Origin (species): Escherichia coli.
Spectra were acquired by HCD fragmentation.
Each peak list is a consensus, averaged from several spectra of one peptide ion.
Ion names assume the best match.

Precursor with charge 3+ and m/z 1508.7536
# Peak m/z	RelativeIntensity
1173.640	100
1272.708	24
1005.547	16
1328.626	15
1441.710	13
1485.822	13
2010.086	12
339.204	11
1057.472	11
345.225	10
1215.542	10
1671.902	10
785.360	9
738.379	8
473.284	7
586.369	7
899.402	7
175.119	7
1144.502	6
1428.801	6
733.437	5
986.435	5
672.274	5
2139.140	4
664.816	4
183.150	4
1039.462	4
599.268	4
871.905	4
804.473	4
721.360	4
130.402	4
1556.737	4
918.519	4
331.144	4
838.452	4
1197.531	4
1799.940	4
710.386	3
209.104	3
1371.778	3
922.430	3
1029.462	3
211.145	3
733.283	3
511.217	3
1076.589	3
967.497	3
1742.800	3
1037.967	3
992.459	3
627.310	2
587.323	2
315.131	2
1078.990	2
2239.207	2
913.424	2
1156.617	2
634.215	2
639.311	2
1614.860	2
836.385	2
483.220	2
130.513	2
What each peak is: {"175.119": "y1+", "345.225": "y3+", "473.284": "y4+", "586.369": "y5+", "733.437": "y6+", "804.473": "y7+", "918.519": "y8+", "1005.547": "y9+", "1076.589": "y10+", "1173.640": "y11+", "587.323": "y11++", "1272.708": "y12+", "1371.778": "y13+", "1428.801": "y14+", "1485.822": "y15+", "1614.860": "y16+", "1799.940": "y18+", "2010.086": "y20+", "2139.140": "y21+", "209.104": "b2+", "672.274": "b6+", "785.360": "b7+", "899.402": "b8+", "986.435": "b9+", "1057.472": "b10+", "1144.502": "b11+", "1215.542": "b12+", "1328.626": "b13+", "664.816": "b13++", "1441.710": "b14+", "721.360": "b14++", "1556.737": "b15+", "836.385": "b16++", "1742.800": "b17+", "871.905": "b17++", "922.430": "b18++", "1037.967": "b20++", "1156.617": "y11-NH3+", "1039.462": "b10-H2O+", "1197.531": "b12-H2O+", "599.268": "b12-H2O++", "913.424": "b18-H2O++", "1078.990": "b21-NH3++", "183.150": "int. PI-CO", "211.145": "int. PI", "315.131": "int. QGE", "331.144": "int. C(cam)AV", "339.204": "int. PIQ"}
Likeliest peptide: HAAYNDINSASALIDDATC(cam)AVIVEPIQGEGGVVPASNAFLQGLR, probability 0.99
Modified residues: carbamidomethylation on C19; Elemental formula: C196H311N55O66S; Calculated monoisotopic mass: 4523.2391 Da; Bond coverage: 33 of 43; Residues the ladder does not order: H1-A2, A3-D6, C19-A20, V21-V23, P25-I26, Q27-G28, G42-L43